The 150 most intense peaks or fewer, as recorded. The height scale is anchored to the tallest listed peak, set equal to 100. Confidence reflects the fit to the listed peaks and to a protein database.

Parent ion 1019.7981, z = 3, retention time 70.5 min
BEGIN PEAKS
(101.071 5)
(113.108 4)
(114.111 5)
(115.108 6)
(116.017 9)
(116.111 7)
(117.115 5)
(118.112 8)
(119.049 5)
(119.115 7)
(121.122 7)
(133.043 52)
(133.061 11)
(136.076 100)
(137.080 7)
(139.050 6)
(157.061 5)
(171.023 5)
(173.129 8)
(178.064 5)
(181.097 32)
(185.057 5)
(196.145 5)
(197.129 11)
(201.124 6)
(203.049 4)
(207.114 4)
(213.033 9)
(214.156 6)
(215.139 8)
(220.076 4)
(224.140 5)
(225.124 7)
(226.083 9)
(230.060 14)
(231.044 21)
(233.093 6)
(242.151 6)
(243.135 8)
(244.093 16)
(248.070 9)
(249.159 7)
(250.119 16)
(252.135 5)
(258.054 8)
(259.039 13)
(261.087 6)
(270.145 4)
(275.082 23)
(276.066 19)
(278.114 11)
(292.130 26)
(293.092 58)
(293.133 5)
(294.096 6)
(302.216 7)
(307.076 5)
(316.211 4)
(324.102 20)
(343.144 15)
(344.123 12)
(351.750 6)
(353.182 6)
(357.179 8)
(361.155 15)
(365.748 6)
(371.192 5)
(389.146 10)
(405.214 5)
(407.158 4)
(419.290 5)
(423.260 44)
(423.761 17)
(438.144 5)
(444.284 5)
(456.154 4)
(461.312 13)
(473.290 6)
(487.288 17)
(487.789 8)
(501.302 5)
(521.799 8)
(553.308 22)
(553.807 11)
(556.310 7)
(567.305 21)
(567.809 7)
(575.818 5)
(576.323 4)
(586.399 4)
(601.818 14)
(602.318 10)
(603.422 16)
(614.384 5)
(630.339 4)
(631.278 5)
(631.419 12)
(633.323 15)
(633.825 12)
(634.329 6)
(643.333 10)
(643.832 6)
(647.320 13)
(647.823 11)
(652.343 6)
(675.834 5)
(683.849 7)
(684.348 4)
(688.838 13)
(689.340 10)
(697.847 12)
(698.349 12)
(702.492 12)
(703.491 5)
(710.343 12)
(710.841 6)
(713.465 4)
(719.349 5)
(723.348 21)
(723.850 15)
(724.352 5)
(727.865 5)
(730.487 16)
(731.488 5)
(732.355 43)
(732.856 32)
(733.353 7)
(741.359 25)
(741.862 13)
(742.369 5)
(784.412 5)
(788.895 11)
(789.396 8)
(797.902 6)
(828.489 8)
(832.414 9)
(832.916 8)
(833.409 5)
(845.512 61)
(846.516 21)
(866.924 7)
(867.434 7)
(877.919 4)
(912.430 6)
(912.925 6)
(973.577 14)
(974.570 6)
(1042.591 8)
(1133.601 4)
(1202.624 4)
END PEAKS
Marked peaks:
133.06: y(1)
293.09: y(2)
456.15: y(3)
461.31: b(1)
631.42: b(3)
316.21: b(3)++
730.49: b(4)
365.75: b(4)++
845.51: b(5)
423.26: b(5)++
973.58: b(6)
487.29: b(6)++
1133.60: b(7)
567.31: b(7)++
647.32: b(8)++
697.85: b(9)++
741.36: b(10)++
797.90: b(11)++
877.92: b(12)++
275.08: y(2)-H2O
276.07: y(2)-NH3
438.14: y(3)-H2O
501.30: b(2)-NH3
614.38: b(3)-NH3
713.47: b(4)-NH3
828.49: b(5)-NH3
688.84: b(9)-H2O++
732.36: b(10)-H2O++
788.90: b(11)-H2O++
912.43: b(13)-H2O++
603.42: a(3)
702.49: a(4)
173.13: internal SI-CO
201.12: internal SI
214.16: internal QL-CO
215.14: internal LE-CO
220.08: internal C(cam)S-CO
225.12: internal LE-H2O
230.06: internal C(cam)S-H2O
242.15: internal QL
243.14: internal LE
244.09: internal DQ
248.07: internal C(cam)S
250.12: internal NY-CO
278.11: internal NY
292.13: internal YQ
324.10: internal YC(cam)
343.14: internal SIC(cam)-H2O
353.18: internal QLE-H2O
357.18: internal LEN
361.16: internal SIC(cam)
371.19: internal QLE
389.15: internal ENY-H2O
405.21: internal LYQ
407.16: internal ENY
101.07: Q immonium
133.04: C(cam) immonium
136.08: Y immonium
113.11: tag reporter
114.11: tag reporter
115.11: tag reporter
116.11: tag reporter
117.12: tag reporter
118.11: tag reporter
119.12: tag reporter
121.12: tag reporter
137.08: Y immonium isotope
293.13: internal YQ isotope
294.10: y(2) isotope
423.76: b(5)++ isotope
487.79: b(6)++ isotope
567.81: b(7)++ isotope
647.82: b(8)++ isotope
689.34: b(9)-H2O++ isotope
698.35: b(9)++ isotope
703.49: a(4) isotope
731.49: b(4) isotope
732.86: b(10)-H2O++ isotope
733.35: b(10)-H2O++ 2nd isotope
741.86: b(10)++ isotope
742.37: b(10)++ 2nd isotope
789.40: b(11)-H2O++ isotope
846.52: b(5) isotope
912.93: b(13)-H2O++ isotope
974.57: b(6) isotope
Candidate sequences:
#1 (itraq8)-RGIVDQC(cam)C(cam)TSIC(cam)SLYQLENYC(cam)N | 0.99
Mods: an iTRAQ 8-plex tag on the N-terminus, carbamidomethylation on C7, carbamidomethylation on C8, carbamidomethylation on C12 and carbamidomethylation on C21 | Calculated monoisotopic mass: 3056.3767 Da | Share of listed intensity explained: 69%

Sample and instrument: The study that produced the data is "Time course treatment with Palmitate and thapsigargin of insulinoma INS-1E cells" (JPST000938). The sample is from Rattus rattus. Recorded for this sample: material: INS-1E insulinoma cells; strain: INS-1E. Enzyme: trypsin. Instrument used: LTQ Orbitrap Velos. Fragmentation used: HCD.